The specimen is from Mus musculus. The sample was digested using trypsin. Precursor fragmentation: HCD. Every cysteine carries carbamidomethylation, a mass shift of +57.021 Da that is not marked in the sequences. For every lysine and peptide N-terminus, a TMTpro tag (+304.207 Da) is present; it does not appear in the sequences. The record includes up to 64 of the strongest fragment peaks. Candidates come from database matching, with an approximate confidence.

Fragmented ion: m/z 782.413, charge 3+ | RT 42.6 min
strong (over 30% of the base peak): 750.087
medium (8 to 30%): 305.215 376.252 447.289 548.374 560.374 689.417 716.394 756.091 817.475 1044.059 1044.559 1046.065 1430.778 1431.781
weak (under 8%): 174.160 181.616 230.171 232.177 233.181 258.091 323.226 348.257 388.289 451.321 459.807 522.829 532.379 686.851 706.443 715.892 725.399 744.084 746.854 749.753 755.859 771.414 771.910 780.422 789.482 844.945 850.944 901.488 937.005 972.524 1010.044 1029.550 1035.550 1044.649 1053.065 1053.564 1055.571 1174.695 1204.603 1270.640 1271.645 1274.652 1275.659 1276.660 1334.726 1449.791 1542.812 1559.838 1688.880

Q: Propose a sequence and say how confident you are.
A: AALEQPCEGS(+79.97)LTRPK (95%)

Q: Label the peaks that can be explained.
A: 451.321 y1, 548.374 y2, 459.807 y5++, 376.252 b1, 447.289 b2, 560.374 b3, 689.417 b4, 817.475 b5, 1044.649 y7-H3PO4, 522.829 y7-H3PO4++, 1430.778 y10-H3PO4, 715.892 y10-H3PO4++, 348.257 a1, 532.379 a3, 789.482 a5, 749.753 p-H3PO4+++, 305.215 tag ion

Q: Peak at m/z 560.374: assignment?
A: Identity of m/z 560.374: b3 - the first 3 residues (AAL), charge 1+.

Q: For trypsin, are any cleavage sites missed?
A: Zero missed sites.

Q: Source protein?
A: Complexin-2 (Cplx2, P84086), residues 84 to 98.

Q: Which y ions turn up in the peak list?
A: y1, y2 and y5.